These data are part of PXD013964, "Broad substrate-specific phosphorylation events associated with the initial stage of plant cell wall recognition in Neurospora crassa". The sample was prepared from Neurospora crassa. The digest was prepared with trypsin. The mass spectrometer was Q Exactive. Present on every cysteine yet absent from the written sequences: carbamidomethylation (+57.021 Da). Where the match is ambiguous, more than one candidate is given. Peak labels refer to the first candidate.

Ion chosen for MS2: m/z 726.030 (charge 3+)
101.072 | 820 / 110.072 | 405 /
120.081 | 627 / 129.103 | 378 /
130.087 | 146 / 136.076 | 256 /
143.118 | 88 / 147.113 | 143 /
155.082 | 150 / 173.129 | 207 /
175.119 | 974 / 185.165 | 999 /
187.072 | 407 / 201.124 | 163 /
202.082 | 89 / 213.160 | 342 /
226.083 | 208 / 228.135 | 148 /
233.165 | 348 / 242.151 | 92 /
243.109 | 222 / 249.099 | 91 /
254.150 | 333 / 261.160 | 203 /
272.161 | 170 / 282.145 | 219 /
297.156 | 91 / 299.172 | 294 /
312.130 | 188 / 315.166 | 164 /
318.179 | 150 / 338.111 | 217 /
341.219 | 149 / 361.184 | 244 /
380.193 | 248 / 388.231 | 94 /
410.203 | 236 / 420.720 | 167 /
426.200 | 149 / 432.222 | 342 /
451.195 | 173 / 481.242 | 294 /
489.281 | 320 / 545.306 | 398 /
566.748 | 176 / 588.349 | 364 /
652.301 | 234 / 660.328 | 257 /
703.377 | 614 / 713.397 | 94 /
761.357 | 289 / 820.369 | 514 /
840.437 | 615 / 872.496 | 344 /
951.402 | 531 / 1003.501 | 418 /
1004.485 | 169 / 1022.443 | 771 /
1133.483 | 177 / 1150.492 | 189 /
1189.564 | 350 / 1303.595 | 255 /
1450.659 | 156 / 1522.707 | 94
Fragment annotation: 175.119 (y(1)), 388.231 (y(4)), 489.281 (y(5)), 588.349 (y(6)), 703.377 (y(7)), 840.437 (y(8)), 420.720 (y(8)^2), 1003.501 (y(9)), 1189.564 (y(11)), 1303.595 (y(12)), 652.301 (y(12)^2), 1450.659 (y(13)), 761.357 (y(14)^2), 213.160 (b(2)), 341.219 (b(3)), 185.165 (a(2)), 173.129 (int SI-CO), 187.072 (int GE), 201.124 (int SI), 202.082 (int NS), 228.135 (int VQ), 243.109 (int QN), 254.150 (int SIA-H2O), 272.161 (int SIA), 297.156 (int NSI-H2O), 315.166 (int NSI), 101.072 (Q immonium), 110.072 (H immonium), 120.081 (F immonium), 136.076 (Y immonium)
Shortlist:
- LVQNSIAFNGEYHDVTAAAR, high, 99%
PTMs: none; Explained intensity: 56%; Cleavages seen: 13 of 19; Protein: Bromodomain protein-3 (bdp-3, V5IPQ4); Protein's organism: Neurospora crassa; Precursor neutral mass: 2175.068 Da; Order taken from the database: L1-V2, N4-I6, G10-E11